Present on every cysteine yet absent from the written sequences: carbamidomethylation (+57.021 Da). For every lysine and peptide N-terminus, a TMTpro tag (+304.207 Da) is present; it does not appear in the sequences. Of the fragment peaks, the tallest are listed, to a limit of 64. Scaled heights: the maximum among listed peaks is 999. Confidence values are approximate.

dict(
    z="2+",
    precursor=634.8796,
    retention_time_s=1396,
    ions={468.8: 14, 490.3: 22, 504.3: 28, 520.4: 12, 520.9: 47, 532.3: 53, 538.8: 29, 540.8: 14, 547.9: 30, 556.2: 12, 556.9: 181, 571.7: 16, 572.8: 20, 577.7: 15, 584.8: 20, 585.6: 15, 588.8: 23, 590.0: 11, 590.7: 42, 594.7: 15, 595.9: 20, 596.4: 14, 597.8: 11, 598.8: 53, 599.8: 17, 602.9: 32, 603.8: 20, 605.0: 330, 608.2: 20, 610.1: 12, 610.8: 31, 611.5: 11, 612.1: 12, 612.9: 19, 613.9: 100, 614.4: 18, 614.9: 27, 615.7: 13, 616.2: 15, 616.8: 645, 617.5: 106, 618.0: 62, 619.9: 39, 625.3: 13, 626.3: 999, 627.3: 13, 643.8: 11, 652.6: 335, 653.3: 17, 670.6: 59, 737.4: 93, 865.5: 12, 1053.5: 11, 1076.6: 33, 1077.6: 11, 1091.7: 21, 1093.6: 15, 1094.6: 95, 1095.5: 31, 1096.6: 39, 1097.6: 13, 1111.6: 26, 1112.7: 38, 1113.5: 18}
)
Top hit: ARPVHAASR, good
Molecular formula: C48[13C]7H94N18[15N]2O14
Calculated mass: 1267.7434 Da
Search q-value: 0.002
Source protein: Peptidase M14 domain-containing protein (KY5_2482, A0A291Q6T9)
Order not fixed by the main ion series: A1-R2, P3-S8
Explained peaks: 737.4 y7+ | 532.3 b2+ | 1094.6 b8+ | 1076.6 b8-H2O+ | 504.3 a2+ | 626.3 precursor-H2O++ | 1095.5 b8+ isotope

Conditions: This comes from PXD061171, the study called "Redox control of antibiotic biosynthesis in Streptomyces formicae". Sample organism: Streptomyces formicae. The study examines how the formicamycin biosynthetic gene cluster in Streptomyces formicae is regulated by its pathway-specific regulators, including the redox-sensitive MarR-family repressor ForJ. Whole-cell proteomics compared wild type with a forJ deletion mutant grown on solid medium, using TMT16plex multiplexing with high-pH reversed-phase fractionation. The sample: material: whole-cell biomass; medium: SFM agar; time: 5 days growth. Cleavage enzyme: trypsin. For these measurements the instrument was Orbitrap Eclipse and fragmentation was done by CID. Fragment masses are of low resolution, good to about 0.5 m/z.